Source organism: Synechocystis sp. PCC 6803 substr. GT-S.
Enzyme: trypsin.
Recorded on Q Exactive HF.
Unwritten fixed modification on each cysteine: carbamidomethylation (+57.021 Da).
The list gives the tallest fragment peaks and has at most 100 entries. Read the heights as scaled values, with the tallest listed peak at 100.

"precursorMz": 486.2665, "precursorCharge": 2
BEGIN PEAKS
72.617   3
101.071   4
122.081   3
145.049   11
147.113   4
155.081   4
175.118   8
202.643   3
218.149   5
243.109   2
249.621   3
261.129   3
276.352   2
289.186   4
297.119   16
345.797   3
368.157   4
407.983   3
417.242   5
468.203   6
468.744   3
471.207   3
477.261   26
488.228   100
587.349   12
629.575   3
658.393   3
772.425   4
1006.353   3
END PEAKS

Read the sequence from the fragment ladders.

Taking the precursor at m/z 486.2665 with its charge of 2+, we get a neutral mass of 970.518 Da.

y series, read from the C-terminus, starting from water plus a proton (19.018):
y1 147.113: +128.095 = K
y2 218.149: +71.036 = A
y3 289.186: +71.037 = A
y4 417.242: +128.056 = Q
y6 587.349: +170.107 = possibly A + V, or G + L/I (order not shown)
y7 658.393: +71.044 = A
y8 772.425: +114.032 = N
Beyond the last y ion, up to the whole peptide (MH+): 199.10 = possibly A + Q (order not shown)

That gives (199.10 Da)NA(170.107 Da)QAAK; these steps do not settle the rest.

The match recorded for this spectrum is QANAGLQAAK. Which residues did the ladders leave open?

199.10 Da is QA, whose residues add up to 199.096.
170.107 Da is GL, whose residues add up to 170.106.
The whole peptide comes to 970.520 Da, against 970.518 measured.

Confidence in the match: near certain
Marked peaks: 101.071 a1 | 147.113 y1 | 218.149 y2 | 243.109 internal-NAG | 289.186 y3 | 297.119 b3-NH3 | 368.157 b4-NH3 | 417.242 y4 | 477.261 p-H2O^2 | 587.349 y6 | 658.393 y7 | 772.425 y8